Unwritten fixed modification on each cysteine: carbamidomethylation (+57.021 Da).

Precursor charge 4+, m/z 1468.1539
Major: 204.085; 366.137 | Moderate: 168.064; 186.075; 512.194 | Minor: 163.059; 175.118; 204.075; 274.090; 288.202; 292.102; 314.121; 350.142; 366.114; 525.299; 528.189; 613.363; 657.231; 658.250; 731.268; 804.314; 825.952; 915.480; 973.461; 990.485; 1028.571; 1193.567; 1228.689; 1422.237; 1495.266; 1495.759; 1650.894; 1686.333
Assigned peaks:
| m/z | ion |
|---|---|
| 168.06 | ox HexNAc-2H2O |
| 175.12 | y1 |
| 186.08 | ox HexNAc-H2O |
| 204.09 | ox HexNAc |
| 274.09 | ox NeuAc-H2O |
| 288.20 | y2 |
| 292.10 | ox NeuAc |
| 366.14 | ox HexHexNAc |
| 512.19 | ox HexHexNAcFuc |
| 525.30 | int(PITNV) |
| 528.19 | ox Hex2HexNAc |
| 613.36 | y5 |
| 657.23 | ox HexHexNAcNeuAc |
| 825.95 | y15++ |
| 915.48 | y8 |
| 973.46 | b9-NH3 |
| 990.49 | b9 |
| 1028.57 | y9 |
| 1228.69 | y11 |
| 1422.24 | Y1++ |
| 1495.27 | Y1+Fuc++ |
| 1495.76 | Y1+Fuc++ isotope |
| 1650.89 | y15 |
What it could be:
  SNYTPITNVPPEVTVLTNSPVELR plus an N-glycan near 3227 Da; its composition is open, taking the precursor as the M+2 isotope peak, 90%
Neutral mass: 5868.586 Da

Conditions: Digestion enzyme: trypsin. Acquired with HCD fragmentation.